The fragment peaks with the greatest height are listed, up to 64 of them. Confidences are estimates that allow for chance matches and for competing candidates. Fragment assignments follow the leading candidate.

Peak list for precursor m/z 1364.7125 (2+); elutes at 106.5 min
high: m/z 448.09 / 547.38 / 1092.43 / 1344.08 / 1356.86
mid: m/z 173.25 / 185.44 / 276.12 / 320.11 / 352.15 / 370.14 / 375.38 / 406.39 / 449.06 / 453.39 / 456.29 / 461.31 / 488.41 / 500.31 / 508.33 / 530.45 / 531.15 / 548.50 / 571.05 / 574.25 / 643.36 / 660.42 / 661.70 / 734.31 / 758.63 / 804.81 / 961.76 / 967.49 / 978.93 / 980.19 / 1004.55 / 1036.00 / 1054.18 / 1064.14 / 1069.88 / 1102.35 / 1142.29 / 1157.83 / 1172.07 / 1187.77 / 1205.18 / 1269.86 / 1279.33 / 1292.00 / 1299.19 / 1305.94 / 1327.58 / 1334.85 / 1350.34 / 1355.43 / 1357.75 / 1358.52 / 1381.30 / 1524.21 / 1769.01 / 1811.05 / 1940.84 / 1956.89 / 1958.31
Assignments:
547.38	b4
448.09	b3
660.42	b5
173.25	b1
978.93	y17²⁺
320.11	b2
548.50	b4 13C
643.36	b5-NH3
530.45	b4-NH3
1269.86	y22-H2O²⁺ or a11
1292.00	b22²⁺
461.31	y4
574.25	y5
449.06	b3 13C
804.81	y7
1811.05	b15
1205.18	y21²⁺
1187.77	y10
Suggested sequence: (+43.01)-EFQVLLPANELEDRLNTELSNIK
Match probability: 0.90
Molecular formula: C119H194N32O41
Error: +0.9 ppm
From protein: Trigger factor (tig, A9W5F4)
Species: Methylorubrum extorquens
Measured neutral mass: 2727.410 Da
Residues whose order the peaks leave open: P7-D13, R14-L15, T17-E18, S20-I22

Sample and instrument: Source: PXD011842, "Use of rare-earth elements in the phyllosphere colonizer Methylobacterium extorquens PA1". Material from Methylorubrum extorquens PA1 was analysed. Sample conditions: strain: PA1; material: bacterial cells. Digestion of the proteins employed trypsin. MS2 spectra: HCD, acquired on Orbitrap Fusion. Fragment masses are of low resolution, good to about 0.5 m/z.